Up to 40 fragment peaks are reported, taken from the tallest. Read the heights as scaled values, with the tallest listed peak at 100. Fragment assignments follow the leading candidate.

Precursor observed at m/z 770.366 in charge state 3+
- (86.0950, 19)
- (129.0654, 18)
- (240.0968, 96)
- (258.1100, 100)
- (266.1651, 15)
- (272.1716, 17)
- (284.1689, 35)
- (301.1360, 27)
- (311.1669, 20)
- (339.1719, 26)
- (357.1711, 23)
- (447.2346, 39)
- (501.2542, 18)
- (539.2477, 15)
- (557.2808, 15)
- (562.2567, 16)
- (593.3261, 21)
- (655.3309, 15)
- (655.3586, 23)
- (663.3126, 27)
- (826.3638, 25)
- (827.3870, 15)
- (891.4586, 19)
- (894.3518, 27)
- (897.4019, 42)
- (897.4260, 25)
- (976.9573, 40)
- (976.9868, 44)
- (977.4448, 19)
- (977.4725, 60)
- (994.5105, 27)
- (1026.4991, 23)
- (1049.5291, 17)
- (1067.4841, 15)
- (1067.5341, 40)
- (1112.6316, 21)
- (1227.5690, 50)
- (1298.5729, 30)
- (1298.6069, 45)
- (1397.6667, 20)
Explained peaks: y2 +HK = 284.17, y3 +Y = 447.23, y4 +D = 562.26, y5 +T = 663.31, y6 +Y = 826.36, y7 +A = 897.40, y9 +GL = 1067.53, y10 +C[+57.0215] = 1227.57, y11 +A = 1298.57, y12 +V = 1397.67, y18^2 = 976.96, y19^2 +V = 1026.50, b2 +EQ = 258.11, b3 +V = 357.17, b2-18 = 240.10, b3-18 = 339.17, immonium L/I = 86.10
Plausible peptides:
#1 EQVPSLGSNVAC[+57.0215]GLAYTDYHK - very high
Formula: C100H153N27O34S | Calculated mass: 2308.0794 Da | Explained intensity: 55% | Backbone bonds with an ion: 12 of 20 | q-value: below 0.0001 | From protein: 2-hydroxyacyl-CoA lyase 2 (ILVBL, A1L0T0) | Location: 557-577 | Neutral mass: 2308.076 Da | Order not fixed by the main ion series: E1-Q2, P4-N9, G13-L14, H20-K21

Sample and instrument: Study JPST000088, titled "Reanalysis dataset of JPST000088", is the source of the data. This sample is of Homo sapiens origin. Protein cleavage by trypsin. Which instrument? TripleTOF 5600.